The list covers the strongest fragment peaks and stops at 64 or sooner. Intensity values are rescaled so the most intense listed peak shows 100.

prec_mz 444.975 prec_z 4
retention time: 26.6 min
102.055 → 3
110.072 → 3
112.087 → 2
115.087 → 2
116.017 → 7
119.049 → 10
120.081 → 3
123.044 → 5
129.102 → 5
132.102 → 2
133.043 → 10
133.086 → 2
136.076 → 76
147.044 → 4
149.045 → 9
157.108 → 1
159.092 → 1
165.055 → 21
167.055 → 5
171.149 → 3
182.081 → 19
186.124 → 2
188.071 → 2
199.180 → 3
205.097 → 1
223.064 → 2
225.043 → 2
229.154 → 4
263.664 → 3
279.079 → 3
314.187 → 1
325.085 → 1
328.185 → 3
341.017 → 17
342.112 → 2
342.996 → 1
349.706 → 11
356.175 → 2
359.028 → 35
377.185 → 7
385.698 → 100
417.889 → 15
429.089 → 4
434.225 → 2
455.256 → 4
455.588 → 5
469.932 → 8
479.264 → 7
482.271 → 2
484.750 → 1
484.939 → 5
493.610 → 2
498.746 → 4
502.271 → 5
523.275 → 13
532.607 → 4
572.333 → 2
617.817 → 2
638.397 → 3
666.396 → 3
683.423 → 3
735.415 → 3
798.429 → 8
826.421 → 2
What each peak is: 182.08 -> y1 +Y; 342.11 -> y2 +C(+57.02); 263.66 -> b4++; 328.19 -> b5++ +E; 385.70 -> b6++ +D; 434.23 -> b7++ +P; 498.75 -> b8++ +E; 417.89 -> b10+++ +VR; 455.59 -> b11+++ +I; 479.26 -> b12+++ +A; 532.61 -> b13+++ +C(+57.02); 377.19 -> b6-NH3++; 617.82 -> b10-NH3++; 482.27 -> int PEVR; 666.40 -> int PEVRIA; 102.06 -> immonium E; 112.09 -> immonium R-NH3; 133.04 -> immonium C(cam); 136.08 -> immonium Y
Top candidate: RNVREDPEVRIAC(+57.02)Y
ID confidence: 99%
PTMs: carbamidomethylation on C13
Chemical formula: C74H121N25O24S
Calculated mass: 1775.8737 Da
Intensity explained: 53%
Order not fixed by the main ion series: R1-R4, V9-R10

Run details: Sample origin: Macrostomum lignano. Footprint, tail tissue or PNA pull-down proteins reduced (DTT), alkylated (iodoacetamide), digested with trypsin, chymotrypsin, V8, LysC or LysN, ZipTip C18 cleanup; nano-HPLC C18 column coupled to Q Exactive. The sample: strain: DV1; material: adhesive footprints. Proteolytic enzyme: chymotrypsin. The instrument in this experiment was Q Exactive; ions were fragmented by HCD.